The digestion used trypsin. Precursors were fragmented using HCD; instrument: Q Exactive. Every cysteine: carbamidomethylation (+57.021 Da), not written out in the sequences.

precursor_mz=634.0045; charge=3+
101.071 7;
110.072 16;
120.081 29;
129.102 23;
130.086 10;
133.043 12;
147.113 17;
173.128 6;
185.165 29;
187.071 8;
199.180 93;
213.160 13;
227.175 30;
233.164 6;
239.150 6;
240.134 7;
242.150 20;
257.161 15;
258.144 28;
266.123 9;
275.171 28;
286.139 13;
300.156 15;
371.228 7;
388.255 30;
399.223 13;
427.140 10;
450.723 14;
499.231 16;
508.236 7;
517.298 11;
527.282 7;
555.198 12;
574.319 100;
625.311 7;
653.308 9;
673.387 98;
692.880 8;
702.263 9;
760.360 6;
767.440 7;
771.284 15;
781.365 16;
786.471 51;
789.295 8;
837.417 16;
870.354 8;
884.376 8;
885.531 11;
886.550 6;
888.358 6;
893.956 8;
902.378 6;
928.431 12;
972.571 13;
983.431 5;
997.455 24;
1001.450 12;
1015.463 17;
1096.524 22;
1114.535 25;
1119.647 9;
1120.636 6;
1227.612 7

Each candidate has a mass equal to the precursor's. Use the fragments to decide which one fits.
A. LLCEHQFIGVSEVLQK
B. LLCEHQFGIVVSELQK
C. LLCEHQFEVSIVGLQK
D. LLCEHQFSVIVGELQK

D, i.e. LLCEHQFSVIVGELQK. Matched fragment ions of the b and y series: 12 for A, 13 for B, 12 for C and 21 for D.

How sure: 0.99
Labelled peaks:
147.113 y1+
275.171 y2+
388.255 y3+
517.298 y4+
574.319 y5+
673.387 y6+
786.471 y7+
885.531 y8+
972.571 y9+
1119.647 y10+
692.880 y12++
837.417 y14++
893.956 y15++
227.175 b2+
653.308 b5+
781.365 b6+
928.431 b7+
1015.463 b8+
508.236 b8++
1114.535 b9+
1227.612 b10+
129.102 y1-H2O+
130.086 y1-NH3+
257.161 y2-H2O+
258.144 y2-NH3+
371.228 y3-NH3+
997.455 b8-H2O+
499.231 b8-H2O++
1096.524 b9-H2O+
199.180 a2+
625.311 a5+
185.165 int(VI-CO)
187.071 int(GE)
213.160 int(VI)
242.150 int(LQ)
266.123 int(HQ)
286.139 int(VGE)
300.156 int(GEL)
399.223 int(IVGE)
427.140 int(CEH)
555.198 int(CEHQ)
101.071 imm Q
110.072 imm H
120.081 imm F
133.043 imm C(cam)